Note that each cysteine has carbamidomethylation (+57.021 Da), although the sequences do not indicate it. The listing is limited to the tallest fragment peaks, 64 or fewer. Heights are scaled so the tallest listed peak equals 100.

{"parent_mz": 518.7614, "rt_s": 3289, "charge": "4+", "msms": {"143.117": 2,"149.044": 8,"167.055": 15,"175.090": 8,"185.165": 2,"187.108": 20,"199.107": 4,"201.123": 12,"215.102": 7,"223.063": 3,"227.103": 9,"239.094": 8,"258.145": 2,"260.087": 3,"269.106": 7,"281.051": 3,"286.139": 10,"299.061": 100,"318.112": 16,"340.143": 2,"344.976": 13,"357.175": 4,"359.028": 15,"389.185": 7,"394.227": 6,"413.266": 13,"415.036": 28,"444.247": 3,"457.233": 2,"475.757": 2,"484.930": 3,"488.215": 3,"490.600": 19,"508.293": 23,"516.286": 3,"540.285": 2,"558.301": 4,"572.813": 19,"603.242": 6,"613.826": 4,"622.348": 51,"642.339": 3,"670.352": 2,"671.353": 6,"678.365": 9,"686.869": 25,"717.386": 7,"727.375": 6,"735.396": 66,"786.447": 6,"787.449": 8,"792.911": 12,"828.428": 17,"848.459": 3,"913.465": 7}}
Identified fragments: [(508.293, "y8^2+"), (572.813, "y9^2+"), (622.348, "y10^2+"), (686.869, "y11^2+"), (735.396, "y12^2+"), (490.600, "y12^3+"), (792.911, "y13^2+"), (828.428, "y14^2+"), (318.112, "b3"), (488.215, "b5"), (603.242, "b6"), (175.090, "a2"), (187.108, "internal-DV-CO"), (199.107, "internal-PE-CO"), (215.102, "internal-DV"), (227.103, "internal-PE"), (286.139, "internal-ADV"), (357.175, "internal-ADVA")]
Interpretation: MADVADPEVESRPQRFPK, probability 0.90
Mods: none; Calculated monoisotopic mass: 2071.0157 Da; Intensity explained: 49%; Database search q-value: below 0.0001; Measured neutral mass: 2071.016 Da

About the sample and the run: The specimen is from Caenorhabditis elegans. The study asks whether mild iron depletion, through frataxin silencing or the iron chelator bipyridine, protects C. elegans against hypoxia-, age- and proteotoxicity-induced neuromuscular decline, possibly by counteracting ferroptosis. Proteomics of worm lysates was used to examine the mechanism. Experimental condition: material: whole worms; extract: tryptic digest of worm lysate. The proteins were cleaved with trypsin. Measured on Q Exactive.